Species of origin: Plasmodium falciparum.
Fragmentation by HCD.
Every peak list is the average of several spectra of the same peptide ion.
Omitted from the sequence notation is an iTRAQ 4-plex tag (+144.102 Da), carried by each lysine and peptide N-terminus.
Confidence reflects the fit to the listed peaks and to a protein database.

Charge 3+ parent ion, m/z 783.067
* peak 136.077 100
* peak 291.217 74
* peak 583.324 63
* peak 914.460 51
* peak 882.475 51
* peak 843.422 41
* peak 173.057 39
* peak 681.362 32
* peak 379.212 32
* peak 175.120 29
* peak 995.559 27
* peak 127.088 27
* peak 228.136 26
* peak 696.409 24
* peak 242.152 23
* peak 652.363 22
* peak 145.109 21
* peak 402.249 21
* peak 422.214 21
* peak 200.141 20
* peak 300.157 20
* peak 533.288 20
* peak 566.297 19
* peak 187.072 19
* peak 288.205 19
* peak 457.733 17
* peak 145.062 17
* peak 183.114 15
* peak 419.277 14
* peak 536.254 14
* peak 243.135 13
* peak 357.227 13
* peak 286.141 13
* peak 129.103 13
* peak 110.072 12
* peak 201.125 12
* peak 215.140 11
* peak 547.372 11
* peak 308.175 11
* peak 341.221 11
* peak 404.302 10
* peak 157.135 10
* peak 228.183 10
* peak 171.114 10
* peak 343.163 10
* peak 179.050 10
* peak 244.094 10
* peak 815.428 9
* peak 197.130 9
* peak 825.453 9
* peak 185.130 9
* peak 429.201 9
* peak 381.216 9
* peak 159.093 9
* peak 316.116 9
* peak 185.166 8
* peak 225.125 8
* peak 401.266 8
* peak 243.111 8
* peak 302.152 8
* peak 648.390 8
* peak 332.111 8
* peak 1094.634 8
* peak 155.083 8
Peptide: YAPGFYALQVIGELPES[Phospho]IR (0.99)
Modifications: phosphorylation on S17 | Matched intensity: 46% | Residues whose order the peaks leave open: P3-G4, F5-Y6, L8-S17
Explained peaks: 175.120 (y1+); 288.205 (y2+); 308.175 (b1+); 379.212 (b2+); 533.288 (b4+); 843.422 (b6+); 914.460 (b7+); 357.227 (y3-H3PO4+); 583.324 (y5-H3PO4+); 696.409 (y6-H3PO4+); 825.453 (y7-H3PO4+); 882.475 (y8-H3PO4+); 995.559 (y9-H3PO4+); 1094.634 (y10-H3PO4+); 815.428 (a6+); 300.157 (internal-IGE); 302.152 (internal-PGF); 341.221 (internal-LQV); 536.254 (internal-PGFYA); 136.077 (imm(Y)); 145.109 (whole tag)